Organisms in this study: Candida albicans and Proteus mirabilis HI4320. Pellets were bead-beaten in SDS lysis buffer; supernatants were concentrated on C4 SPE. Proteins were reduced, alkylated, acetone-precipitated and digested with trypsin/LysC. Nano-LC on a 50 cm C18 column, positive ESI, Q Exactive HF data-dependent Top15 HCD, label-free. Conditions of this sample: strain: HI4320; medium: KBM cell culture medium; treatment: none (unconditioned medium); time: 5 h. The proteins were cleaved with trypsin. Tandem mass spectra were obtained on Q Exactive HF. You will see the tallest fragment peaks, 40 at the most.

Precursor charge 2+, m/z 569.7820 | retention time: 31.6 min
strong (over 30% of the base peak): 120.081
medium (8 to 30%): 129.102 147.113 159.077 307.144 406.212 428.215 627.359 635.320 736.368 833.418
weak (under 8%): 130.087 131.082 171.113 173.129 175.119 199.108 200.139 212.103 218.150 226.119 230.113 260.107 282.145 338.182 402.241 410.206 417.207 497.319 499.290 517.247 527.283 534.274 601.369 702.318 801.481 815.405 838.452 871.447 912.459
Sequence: TGFPTTQVC(cam)K (very high)
PTMs: carbamidomethylation on C9; Elemental formula: C49H79N13O16S; Precursor error: +0.5 ppm; Intensity explained: 73%; Cleavages seen: 8 of 9; Precursor neutral mass: 1137.549 Da
What each peak is: 147.11 = y1 | 307.14 = y2 | 406.21 = y3 | 534.27 = y4 | 635.32 = y5 | 736.37 = y6 | 833.42 = y7 | 159.08 = b2 | 129.10 = y1-H2O | 130.09 = y1-NH3 | 517.25 = y4-NH3 | 131.08 = a2 | 171.11 = int. PT-CO | 199.11 = int. PT | 212.10 = int. TQ-H2O | 230.11 = int. TQ | 260.11 = int. VC(cam) | 428.22 = int. PTTQ | 527.28 = int. PTTQV | 120.08 = immonium F